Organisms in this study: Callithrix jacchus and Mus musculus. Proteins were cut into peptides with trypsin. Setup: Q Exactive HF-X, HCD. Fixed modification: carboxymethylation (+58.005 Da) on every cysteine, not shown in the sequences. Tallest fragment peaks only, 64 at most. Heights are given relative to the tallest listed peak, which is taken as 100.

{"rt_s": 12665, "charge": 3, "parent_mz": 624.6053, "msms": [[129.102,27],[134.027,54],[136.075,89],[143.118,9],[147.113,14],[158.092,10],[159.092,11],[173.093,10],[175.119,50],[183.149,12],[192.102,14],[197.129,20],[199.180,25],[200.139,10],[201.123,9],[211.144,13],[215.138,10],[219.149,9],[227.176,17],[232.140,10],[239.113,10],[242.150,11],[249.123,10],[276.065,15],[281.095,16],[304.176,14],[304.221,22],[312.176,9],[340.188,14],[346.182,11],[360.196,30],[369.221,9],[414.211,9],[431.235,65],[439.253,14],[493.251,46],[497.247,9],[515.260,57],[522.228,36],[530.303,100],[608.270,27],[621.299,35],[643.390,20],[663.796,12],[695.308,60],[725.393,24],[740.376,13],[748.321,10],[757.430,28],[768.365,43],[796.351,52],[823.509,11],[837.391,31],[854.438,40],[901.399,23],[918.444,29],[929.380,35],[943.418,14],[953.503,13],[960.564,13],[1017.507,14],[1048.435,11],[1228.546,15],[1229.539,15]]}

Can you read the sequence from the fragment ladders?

The neutral mass is 1870.794 Da for the 3+ precursor at m/z 624.6053.

The y series goes from the C-terminus, and its starting value is water plus a proton (19.018):
y1 175.119: +156.101 = R
y2 232.140: +57.021 = G
y3 346.182: +114.042 = N
y4 493.251: +147.069 = F
y6 695.308: +202.057 = a gap that could be D + S
y7 796.351: +101.043 = T
y8 943.418: +147.067 = F
What is left from the last y ion to MH+: 928.38 = an unassigned stretch

Here is the b series, read from the N-terminus and starting from a proton (1.007):
b? 522.228: +521.221 = an unassigned stretch
b? 621.299: +99.071 = V
b? 768.365: +147.066 = F
b? 929.380: +161.015 = C(+58.01)

So far the sequence reads [521.221]VFCFT[202.057]FNGR, with masses in place of the unread parts.

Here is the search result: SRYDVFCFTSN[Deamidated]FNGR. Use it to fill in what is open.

SRYD weighs 521.223, for the gap of 521.221.
SN[Deamidated] weighs 202.059, for the gap of 202.057.
The peptide's calculated mass is 1870.794 Da.

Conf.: near certain, 99%
What each peak is:
- imm. Y, 136.075
- y_1-17, 158.092
- y_1, 175.119
- y_2, 232.140
- y_3, 346.182
- y_4, 493.251
- b_4, 522.228
- b_5, 621.299
- y_6, 695.308
- b_6, 768.365
- y_7, 796.351
- b_7, 929.380
- y_8, 943.418